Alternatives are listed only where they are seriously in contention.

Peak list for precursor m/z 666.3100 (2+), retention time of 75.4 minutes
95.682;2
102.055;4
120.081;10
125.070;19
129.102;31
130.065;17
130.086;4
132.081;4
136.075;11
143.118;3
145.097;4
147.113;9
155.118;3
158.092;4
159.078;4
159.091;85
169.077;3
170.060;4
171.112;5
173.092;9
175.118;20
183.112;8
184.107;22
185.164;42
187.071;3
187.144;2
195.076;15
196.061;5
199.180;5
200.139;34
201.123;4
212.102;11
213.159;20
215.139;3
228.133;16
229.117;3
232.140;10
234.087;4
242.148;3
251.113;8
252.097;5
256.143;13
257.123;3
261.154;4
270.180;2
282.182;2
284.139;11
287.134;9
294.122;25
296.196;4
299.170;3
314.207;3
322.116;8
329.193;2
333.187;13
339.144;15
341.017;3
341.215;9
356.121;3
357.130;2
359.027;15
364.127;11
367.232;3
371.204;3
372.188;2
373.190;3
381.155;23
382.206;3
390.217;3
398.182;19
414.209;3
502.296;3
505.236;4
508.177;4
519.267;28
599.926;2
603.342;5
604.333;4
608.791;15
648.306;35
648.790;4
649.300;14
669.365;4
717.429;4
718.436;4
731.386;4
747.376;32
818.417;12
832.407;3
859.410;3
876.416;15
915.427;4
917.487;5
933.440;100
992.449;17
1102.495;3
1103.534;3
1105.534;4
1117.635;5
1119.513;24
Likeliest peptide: NPWGEVEWTGR picked at isotope +1 (90%)
Modified residues: none; Chemical formula: C60H83N17O18; Monoisotopic mass: 1329.6102 Da; Matched intensity: 49%; Cleavages seen: 10 of 10; From protein: Calpain-2 catalytic subunit (CAPN2, P17655); Protein's organism: Homo sapiens; Order not shown by the fragments: none
Interpreted peaks: imm(E) 102.055 | y1-NH3 158.092 | TG internal 159.078 | imm(W) 159.091 | y1 175.118 | a2 184.107 | GE internal 187.071 | b2-NH3 195.076 | EV-CO internal 201.123 | b2 212.102 | EV internal 229.117 | y2 232.140 | PW-CO internal 256.143 | PW internal 284.139 | y3 333.187 | b3-NH3 381.155 | b3 398.182 | y4 519.267 | y10²⁺ 608.791 | y5 648.306 | y6 747.376 | y7 876.416 | y8-H2O 915.427 | y8 933.440 | y9-NH3 1102.495 | y9 1119.513

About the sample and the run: The sample was taken from Homo sapiens. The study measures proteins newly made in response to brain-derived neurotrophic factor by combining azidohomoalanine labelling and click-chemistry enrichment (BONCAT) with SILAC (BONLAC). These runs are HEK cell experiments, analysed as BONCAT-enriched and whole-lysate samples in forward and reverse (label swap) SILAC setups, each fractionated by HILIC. Experimental condition: material: cultured cells; fraction: HILIC fraction 12. The sample was digested using trypsin. The experiment used HCD for fragmentation.